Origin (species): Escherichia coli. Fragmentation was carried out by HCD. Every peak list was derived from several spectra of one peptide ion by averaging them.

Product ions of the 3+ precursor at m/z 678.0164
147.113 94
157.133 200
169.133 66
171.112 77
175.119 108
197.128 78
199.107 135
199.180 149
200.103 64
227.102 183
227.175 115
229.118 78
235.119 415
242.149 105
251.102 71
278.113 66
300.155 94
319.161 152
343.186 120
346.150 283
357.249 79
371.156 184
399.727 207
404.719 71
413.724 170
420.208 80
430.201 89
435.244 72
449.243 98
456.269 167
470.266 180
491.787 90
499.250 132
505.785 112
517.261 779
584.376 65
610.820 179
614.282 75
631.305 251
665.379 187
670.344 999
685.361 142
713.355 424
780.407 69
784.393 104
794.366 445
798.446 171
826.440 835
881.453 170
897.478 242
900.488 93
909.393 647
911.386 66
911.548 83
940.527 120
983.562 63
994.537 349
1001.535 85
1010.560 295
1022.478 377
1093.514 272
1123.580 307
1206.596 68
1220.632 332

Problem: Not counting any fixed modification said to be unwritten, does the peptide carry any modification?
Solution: No modifications to list.

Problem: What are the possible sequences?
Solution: GSERSPVLLALDYNPTGDK 99%

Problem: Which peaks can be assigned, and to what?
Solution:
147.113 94 y1
157.133 200 n/a
169.133 66 internal PV-CO
171.112 77 internal PT-CO
175.119 108 n/a
197.128 78 internal PV
199.107 135 internal PT
199.180 149 internal LL-CO
200.103 64 n/a
227.102 183 n/a
227.175 115 internal LL
229.118 78 internal LD
235.119 415 n/a
242.149 105 n/a
251.102 71 n/a
278.113 66 internal YN
300.155 94 internal ALD
319.161 152 y3
343.186 120 n/a
346.150 283 n/a
357.249 79 n/a
371.156 184 internal PTGD
399.727 207 n/a
404.719 71 b8-H2O²⁺
413.724 170 b8²⁺
420.208 80 y4
430.201 89 b4
435.244 72 n/a
449.243 98 n/a
456.269 167 n/a
470.266 180 b9²⁺
491.787 90 n/a
499.250 132 y5-H2O
505.785 112 b10²⁺
517.261 779 y5
584.376 65 n/a
610.820 179 n/a
614.282 75 b6
631.305 251 y6
665.379 187 n/a
670.344 999 n/a
685.361 142 a7
713.355 424 b7
780.407 69 n/a
784.393 104 n/a
794.366 445 y7
798.446 171 a8
826.440 835 b8
881.453 170 n/a
897.478 242 n/a
900.488 93 n/a
909.393 647 y8
911.386 66 n/a
911.548 83 n/a
940.527 120 n/a
983.562 63 n/a
994.537 349 n/a
1001.535 85 n/a
1010.560 295 b10
1022.478 377 y9
1093.514 272 y10
1123.580 307 n/a
1206.596 68 y11
1220.632 332 n/a

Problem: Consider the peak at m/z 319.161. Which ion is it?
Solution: m/z: 319.161 | Ion: y3 | Description: the last 3 residues (GDK), charge 1+